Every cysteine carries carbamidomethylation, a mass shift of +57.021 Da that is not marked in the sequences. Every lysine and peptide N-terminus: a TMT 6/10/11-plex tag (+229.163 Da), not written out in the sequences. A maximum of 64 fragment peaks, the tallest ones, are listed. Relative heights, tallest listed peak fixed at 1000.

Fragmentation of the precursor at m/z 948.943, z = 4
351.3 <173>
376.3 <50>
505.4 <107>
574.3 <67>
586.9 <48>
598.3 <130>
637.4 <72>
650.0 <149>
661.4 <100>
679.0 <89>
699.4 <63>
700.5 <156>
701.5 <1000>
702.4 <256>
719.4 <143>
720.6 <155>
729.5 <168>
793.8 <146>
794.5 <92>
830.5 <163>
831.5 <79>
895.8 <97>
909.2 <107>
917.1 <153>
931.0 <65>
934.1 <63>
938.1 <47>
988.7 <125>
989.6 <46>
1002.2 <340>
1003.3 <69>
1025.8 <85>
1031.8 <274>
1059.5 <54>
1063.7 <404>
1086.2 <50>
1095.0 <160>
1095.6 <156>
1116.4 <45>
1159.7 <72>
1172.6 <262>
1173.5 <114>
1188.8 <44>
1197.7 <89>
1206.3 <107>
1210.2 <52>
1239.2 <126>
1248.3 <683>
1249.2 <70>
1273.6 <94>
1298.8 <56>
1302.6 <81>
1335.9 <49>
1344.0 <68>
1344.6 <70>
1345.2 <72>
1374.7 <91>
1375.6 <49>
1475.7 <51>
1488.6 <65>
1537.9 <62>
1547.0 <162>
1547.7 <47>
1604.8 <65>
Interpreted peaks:
y1: 376.3
y2: 505.4
y4: 701.5
y4++: 351.3
y5: 830.5
y9: 1298.8
y9++: 650.0
y10++: 700.5
y13++: 909.2
y15++: 1002.2
y17++: 1095.0
y18++: 1159.7
y19++: 1210.2
b4: 574.3
b5: 661.4
b9: 1059.5
b10: 1172.6
b11: 1273.6
b12: 1374.7
b13: 1475.7
b14: 1604.8
b16++: 895.8
b21++: 1197.7
b22++: 1248.3
b27++: 1547.0
y17-H2O++: 1086.2
b22-H2O++: 1239.2
b27-H2O++: 1537.9
y21-NH3++ or y21-H2O++: 1302.6
y4 13C: 702.4
b10 13C: 1173.5
b12 13C: 1375.6
Top hit: GSAESPDEGITTTEGEGECEQTPEELEPVEK (0.99)
Modifications: only the fixed ones; Molecular formula: C151[13C]8H252N36[15N]2O66S; Theoretical neutral mass: 3791.7461 Da; Intensity explained: 61%; Cleavages seen: 16 of 30; From protein: Microtubule-associated protein 1B (Map1b, P14873); Protein positions: 884-914; Protein's organism: Mus musculus

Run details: The sample is from Mus musculus. The peptides come from proteins digested with trypsin. The spectra come from Orbitrap Fusion Lumos, and fragmentation was by CID. Expect fragment mass errors of up to 0.5 m/z.